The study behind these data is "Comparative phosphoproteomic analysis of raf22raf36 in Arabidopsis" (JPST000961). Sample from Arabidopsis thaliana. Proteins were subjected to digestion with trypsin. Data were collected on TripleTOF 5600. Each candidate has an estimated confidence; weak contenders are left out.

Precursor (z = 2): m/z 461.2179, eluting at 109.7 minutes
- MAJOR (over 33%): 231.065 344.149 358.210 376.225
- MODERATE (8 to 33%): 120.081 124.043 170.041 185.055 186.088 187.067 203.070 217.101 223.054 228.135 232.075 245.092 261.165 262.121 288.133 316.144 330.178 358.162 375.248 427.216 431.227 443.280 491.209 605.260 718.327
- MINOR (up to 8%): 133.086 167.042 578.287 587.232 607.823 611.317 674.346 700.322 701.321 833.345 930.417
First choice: DDLFNINA (0.98)
Modified residues: none; Share of listed intensity explained: 40%; Bonds covered: 5 of 7
Marked peaks:
120.081 imm. F
186.088 y2-H2O+
203.070 a2+
231.065 b2+
316.144 a3+
344.149 b3+
431.227 y4+
491.209 b4+
578.287 y5+
605.260 b5+
674.346 y6-NH3+
700.322 b6-H2O+
701.321 b6-NH3+
718.327 b6+